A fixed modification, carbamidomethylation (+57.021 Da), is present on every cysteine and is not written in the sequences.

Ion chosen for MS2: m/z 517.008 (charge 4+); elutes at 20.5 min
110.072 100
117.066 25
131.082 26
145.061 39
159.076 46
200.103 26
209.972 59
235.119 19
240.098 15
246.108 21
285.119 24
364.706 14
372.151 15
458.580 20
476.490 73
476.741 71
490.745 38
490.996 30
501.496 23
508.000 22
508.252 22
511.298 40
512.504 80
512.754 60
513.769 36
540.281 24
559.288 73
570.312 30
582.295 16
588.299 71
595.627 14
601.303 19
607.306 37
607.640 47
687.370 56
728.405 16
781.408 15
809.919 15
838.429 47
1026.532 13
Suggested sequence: SGTGSGGSTPHISGPGPGRPSSK
Est. probability: 0.99
Chemical formula: C84H137N29O32 | Monoisotopic mass: 2063.9984 Da | Explained intensity: 69% | Protein match: BCL11 transcription factor A (BCL11A, Q9H165) | Location: 714-736 | Protein's organism: Homo sapiens | Neutral mass: 2064.003 Da
Identified fragments:
110.07	immonium H
117.07	a2
131.08	int GT-CO
145.06	b2
159.08	int GT
235.12	int PH
246.11	b3
285.12	b4-H2O
364.71	y7++
372.15	b5-H2O
458.58	y14+++
512.50	precursor-H2O++++
512.75	precursor-NH3++++
513.77	y11++
540.28	y17+++
559.29	y18+++
570.31	y12++
582.30	int PGRPSS
588.30	y19+++
607.31	y20+++
607.64	y20+++ M+1
687.37	y14++
728.41	y7
781.41	y16++
809.92	y17++
838.43	y18++
1026.53	y11

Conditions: The biological material was derived from Homo sapiens. The study maps SUMOylation sites across the human proteome with a K0-SUMO enrichment strategy and examines co-modification with phosphorylation. U2OS cells were analysed in four replicates under control conditions and, as indicated by the CI label, after inhibition of cyclin-dependent kinases. Each sample was measured unfractionated and as seven fractions. The sample: strain: U2OS; material: cells; extract: SUMO-modified peptides enriched; method: Q Exactive HF, unfractionated; fraction: unfractionated. Digestion enzyme: trypsin. Fragmentation mode: HCD.